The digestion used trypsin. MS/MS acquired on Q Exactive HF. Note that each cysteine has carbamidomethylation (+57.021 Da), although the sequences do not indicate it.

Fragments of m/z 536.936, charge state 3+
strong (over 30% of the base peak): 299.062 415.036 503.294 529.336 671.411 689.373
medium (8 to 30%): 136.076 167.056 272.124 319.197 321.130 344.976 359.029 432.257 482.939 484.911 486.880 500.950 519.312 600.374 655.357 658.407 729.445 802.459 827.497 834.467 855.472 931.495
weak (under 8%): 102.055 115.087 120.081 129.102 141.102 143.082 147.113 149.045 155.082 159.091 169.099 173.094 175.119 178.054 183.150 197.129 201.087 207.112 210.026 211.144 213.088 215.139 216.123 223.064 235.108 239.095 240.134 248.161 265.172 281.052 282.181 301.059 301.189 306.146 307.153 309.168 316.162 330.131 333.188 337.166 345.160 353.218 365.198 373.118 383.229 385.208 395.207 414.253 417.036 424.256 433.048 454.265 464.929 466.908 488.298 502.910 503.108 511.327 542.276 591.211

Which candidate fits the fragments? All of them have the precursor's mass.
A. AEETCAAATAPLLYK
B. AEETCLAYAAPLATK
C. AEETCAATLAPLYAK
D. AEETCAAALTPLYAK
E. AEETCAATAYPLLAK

Select B (AEETCLAYAAPLATK). Counting the matched b and y ions gives 4 for A, 11 for B, 4 for C, 4 for D and 4 for E.

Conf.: confident
Peak assignments:
529.336: y5+
671.411: y7+
834.467: y8+
600.374: y6+
136.076: imm(Y)
319.197: y3+
282.181: int(APL)
591.211: b5+
201.087: b2+
173.094: a2+
353.218: int(AAPL)
248.161: y2+
511.327: y5-H2O+
240.134: int(AAP)
383.229: int(PLAT)
330.131: b3+
345.160: int(CLA)
129.102: y1-H2O+
306.146: int(AYA)
265.172: y5++
102.055: imm(E)
147.113: y1+
301.189: y3-H2O+